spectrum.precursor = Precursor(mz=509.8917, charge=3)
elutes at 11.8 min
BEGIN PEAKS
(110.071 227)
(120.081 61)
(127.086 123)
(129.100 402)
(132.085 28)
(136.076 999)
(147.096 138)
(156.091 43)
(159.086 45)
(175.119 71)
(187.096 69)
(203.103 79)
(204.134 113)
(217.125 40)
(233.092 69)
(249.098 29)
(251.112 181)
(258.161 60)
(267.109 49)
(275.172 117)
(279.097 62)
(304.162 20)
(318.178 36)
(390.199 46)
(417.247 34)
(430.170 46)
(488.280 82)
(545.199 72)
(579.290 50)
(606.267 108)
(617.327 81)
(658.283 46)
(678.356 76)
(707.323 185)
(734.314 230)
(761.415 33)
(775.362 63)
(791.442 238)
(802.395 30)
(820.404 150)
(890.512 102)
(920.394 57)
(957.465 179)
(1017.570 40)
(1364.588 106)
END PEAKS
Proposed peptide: YDYEHLTSEDAGK
P(correct): 99%
Mods: none | Formula: C66H94N16O26 | Calculated monoisotopic mass: 1526.6525 Da | Error: +0.5 ppm | Intensity explained: 49% | Bond coverage: 9 of 12 | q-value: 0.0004 | Residues the ladder does not order: Y3-E4, S8-E9, G12-K13
Explained peaks: 204.134 y2 +GK | 275.172 y3 +A | 390.199 y4 +D | 606.267 y6 +SE | 707.323 y7 +T | 820.404 y8 +L | 957.465 y9 +H | 1364.588 y12 +DYE | 279.097 b2 +YD | 802.395 y8-H2O | 249.098 internal-EH-H2O | 267.109 internal-EH | 430.170 internal-YEH | 545.199 internal-DYEH | 110.071 immonium H | 136.076 immonium Y
Apparently also in the isolation window: KVLVFQER (2+), giving 175.119 y1 | 304.162 y2 | 579.290 y4 | 678.356 y5 | 791.442 y6 | 890.512 y7

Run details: The proteins underwent trypsin digestion.